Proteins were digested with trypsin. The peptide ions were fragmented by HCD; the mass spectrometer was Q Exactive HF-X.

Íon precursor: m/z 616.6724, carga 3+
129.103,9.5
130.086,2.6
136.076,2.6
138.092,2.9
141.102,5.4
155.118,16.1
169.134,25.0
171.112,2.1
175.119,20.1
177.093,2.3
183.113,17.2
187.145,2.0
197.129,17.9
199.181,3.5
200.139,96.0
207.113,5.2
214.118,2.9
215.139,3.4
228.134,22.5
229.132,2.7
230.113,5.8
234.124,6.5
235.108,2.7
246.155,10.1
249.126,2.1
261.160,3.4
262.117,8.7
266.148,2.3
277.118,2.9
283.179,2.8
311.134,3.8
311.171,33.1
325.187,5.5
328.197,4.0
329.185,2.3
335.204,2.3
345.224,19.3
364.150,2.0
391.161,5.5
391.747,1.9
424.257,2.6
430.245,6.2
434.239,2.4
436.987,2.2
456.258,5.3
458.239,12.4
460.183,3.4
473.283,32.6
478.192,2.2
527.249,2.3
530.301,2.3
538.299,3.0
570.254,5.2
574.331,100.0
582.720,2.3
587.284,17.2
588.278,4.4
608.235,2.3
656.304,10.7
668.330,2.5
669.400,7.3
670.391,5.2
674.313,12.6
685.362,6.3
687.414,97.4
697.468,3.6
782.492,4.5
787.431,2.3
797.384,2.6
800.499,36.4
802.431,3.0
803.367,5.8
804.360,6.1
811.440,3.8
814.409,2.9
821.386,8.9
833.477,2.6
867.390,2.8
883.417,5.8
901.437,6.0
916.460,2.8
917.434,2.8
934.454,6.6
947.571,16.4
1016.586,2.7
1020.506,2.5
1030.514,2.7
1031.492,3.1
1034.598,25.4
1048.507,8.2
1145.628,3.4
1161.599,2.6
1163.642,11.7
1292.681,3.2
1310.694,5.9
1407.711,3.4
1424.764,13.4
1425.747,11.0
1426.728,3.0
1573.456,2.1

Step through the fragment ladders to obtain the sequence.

The uncharged mass of the precursor at m/z 616.6724 (3+) is 1846.995 Da.

The y-ion series, read from the C-terminus, with a start of 19.018 (water plus a proton):
y1 175.119: +156.101 = R
y2 246.155: +71.036 = A
y3 345.224: +99.069 = V
y4 473.283: +128.059 = Q
y5 574.331: +101.048 = T
y6 687.414: +113.083 = L/I
y7 800.499: +113.085 = L/I
y8 947.571: +147.072 = F
y9 1034.598: +87.027 = S
y10 1163.642: +129.044 = E
y12 1424.764: +261.122 = perhaps F + N (order unknown)
Delta (MH+ - last y): 423.24 = a gap of unknown composition

Reading the b ions from the N-terminus, with a proton (1.007) as the start:
b2 228.134: +227.127 = perhaps A + R, or L/I + N, or Q + V (order unknown)
b3 325.187: +97.053 = P
b4 424.257: +99.070 = V
b5 538.299: +114.042 = N
b6 685.362: +147.063 = F
b7 814.409: +129.047 = E
b8 901.437: +87.028 = S
b9 1048.507: +147.070 = F
b10 1161.599: +113.092 = L/I

The steps fix <gap 227.127>PVNFESFLLTQVAR, where a mass stands for residues that they leave open. Read L as L or I.

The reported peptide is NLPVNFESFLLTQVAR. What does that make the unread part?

NL weighs 227.127, for the gap of 227.127.
Its calculated mass is 1846.994 Da, and the precursor gives 1846.995.

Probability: 99%
Labelled peaks:
m/z 175.119: y(1)
m/z 246.155: y(2)
m/z 345.224: y(3)
m/z 473.283: y(4)
m/z 574.331: y(5)
m/z 687.414: y(6)
m/z 800.499: y(7)
m/z 947.571: y(8)
m/z 1034.598: y(9)
m/z 1163.642: y(10)
m/z 1424.764: y(12)
m/z 228.134: b(2)
m/z 325.187: b(3)
m/z 424.257: b(4)
m/z 538.299: b(5)
m/z 685.362: b(6)
m/z 814.409: b(7)
m/z 901.437: b(8)
m/z 1048.507: b(9)
m/z 1161.599: b(10)
m/z 229.132: y(2)-17
m/z 328.197: y(3)-17
m/z 456.258: y(4)-17
m/z 669.400: y(6)-18
m/z 670.391: y(6)-17
m/z 335.204: y(6)-18^2+
m/z 782.492: y(7)-18
m/z 391.747: y(7)-18^2+
m/z 1016.586: y(9)-18
m/z 1145.628: y(10)-18
m/z 802.431: y(14)-17^2+
m/z 797.384: b(7)-17
m/z 1031.492: b(9)-17
m/z 200.139: a(2)
m/z 169.134: int PV-28
m/z 171.112: int VA
m/z 187.145: int LT-28
m/z 197.129: int PV
m/z 207.113: int SF-28
m/z 214.118: int VN
m/z 215.139: int LT
m/z 230.113: int TQ
m/z 234.124: int NF-28
m/z 235.108: int SF
m/z 261.160: int FL
m/z 262.117: int NF
m/z 277.118: int FE
m/z 311.171: int PVN
m/z 364.150: int FES
m/z 391.161: int NFE
m/z 458.239: int PVNF
m/z 478.192: int NFES
m/z 587.284: int PVNFE
m/z 674.313: int PVNFES